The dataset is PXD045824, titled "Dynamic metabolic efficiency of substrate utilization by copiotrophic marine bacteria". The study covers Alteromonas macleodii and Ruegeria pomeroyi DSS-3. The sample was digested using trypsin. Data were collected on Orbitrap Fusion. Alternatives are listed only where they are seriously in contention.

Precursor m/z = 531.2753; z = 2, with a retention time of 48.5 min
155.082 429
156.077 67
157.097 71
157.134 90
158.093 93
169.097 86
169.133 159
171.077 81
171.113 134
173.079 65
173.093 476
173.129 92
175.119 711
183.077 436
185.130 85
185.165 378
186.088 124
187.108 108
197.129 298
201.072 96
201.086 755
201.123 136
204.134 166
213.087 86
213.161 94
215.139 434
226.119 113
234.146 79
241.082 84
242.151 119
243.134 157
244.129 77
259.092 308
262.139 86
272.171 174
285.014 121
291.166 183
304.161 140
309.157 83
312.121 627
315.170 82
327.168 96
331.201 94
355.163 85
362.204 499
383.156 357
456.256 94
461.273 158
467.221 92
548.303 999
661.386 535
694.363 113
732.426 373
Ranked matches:
* EAEALSVAGSK (0.99)
PTMs: none | Monoisotopic mass: 1060.5401 Da | Matched intensity: 54% | Backbone bonds with an ion: 8 of 10 | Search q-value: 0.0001 | Source protein: DUF2848 domain-containing protein (SPO1115, Q5LUD9) | Position in protein: 99-109 | Species: Ruegeria pomeroyi | Measured neutral mass: 1060.536 Da | Order not fixed by the main ion series: E1-A2, S10-K11
Peak labels: 157.134: int. AL-CO, 169.097: int. SV-H2O, 171.113: int. VA, 173.093: a2, 173.129: int. LS-CO, 183.077: b2-H2O, 185.130: int. AL, 187.108: int. SV, 201.086: b2, 201.123: int. LS, 234.146: y2, 291.166: y3, 312.121: b3-H2O, 331.201: y7^2, 362.204: y4, 383.156: b4-H2O, 461.273: y5, 548.303: y6, 661.386: y7, 732.426: y8